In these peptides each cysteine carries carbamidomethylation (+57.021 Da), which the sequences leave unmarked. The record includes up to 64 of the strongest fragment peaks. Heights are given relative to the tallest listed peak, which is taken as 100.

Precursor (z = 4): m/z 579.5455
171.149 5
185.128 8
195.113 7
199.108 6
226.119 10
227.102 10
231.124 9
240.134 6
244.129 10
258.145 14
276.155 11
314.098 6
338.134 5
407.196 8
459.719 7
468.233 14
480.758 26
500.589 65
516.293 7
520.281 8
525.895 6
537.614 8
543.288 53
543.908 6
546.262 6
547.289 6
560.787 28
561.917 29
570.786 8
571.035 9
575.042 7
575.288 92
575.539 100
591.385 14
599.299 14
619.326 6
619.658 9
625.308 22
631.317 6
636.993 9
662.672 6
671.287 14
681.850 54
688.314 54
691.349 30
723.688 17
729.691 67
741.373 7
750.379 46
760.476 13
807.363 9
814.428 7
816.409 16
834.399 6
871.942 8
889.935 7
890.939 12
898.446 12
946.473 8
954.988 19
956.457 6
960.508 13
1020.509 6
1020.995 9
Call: KDSELDKHLESRVEEIMEK
Confidence in the match: very high
Modifications: none
Share of listed intensity explained: 77%
Cleavages seen: 13 of 18
Protein match: Protein phosphatase 1B (PPM1B, O75688)
Stretches of unproven order: S3-E4, S11-E15
Annotation: precursor-NH3(4+) isotope = 575.539, precursor-NH3(4+) = 575.288, y18(3+) = 729.691, y12(3+) = 500.589, b6 = 688.314, y11(2+) = 681.850, y13(3+) = 543.288, y12(2+) = 750.379, y17(3+) = 691.349, y9(2+) = 560.787, y10(2+) = 625.308, b16(2+) = 954.988, b18(3+) = 723.688, b7 = 816.409, b15(3+) = 599.299, b6-NH3 = 671.287, b8-H2O(2+) = 468.233, y2-H2O = 258.145, b15(2+) = 898.446, y2 = 276.155, b2 = 244.129, b2-H2O = 226.119, b2-NH3 = 227.102, b16(3+) = 636.993, y15(3+) isotope = 619.658, y4 = 520.281, y14(2+) = 871.942, b16-NH3(2+) = 946.473, y3 = 407.196, precursor-H2O(4+) = 575.042, b15-NH3(2+) = 889.935, y13(2+) = 814.428, y12-H2O(2+) = 741.373, y15(3+) = 619.326, b17(2+) = 1020.509, y5-H2O = 631.317

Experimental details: Sample from Homo sapiens. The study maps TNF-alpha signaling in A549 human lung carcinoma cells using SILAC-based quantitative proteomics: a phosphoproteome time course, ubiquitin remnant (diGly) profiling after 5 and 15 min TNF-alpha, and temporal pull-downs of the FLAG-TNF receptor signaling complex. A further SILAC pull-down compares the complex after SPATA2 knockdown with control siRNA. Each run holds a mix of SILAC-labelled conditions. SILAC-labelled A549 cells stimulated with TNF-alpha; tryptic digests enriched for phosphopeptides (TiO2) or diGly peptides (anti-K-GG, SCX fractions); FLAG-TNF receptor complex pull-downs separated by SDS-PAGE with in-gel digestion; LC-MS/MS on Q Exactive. Recorded for this sample: strain: A549; material: cells; treatment: TNF-alpha; extract: FLAG-TNF receptor complex pull-down, in-gel digestion; method: SILAC labelling; fraction: 5. Enzyme used for proteolysis: trypsin. The experiment used HCD for fragmentation.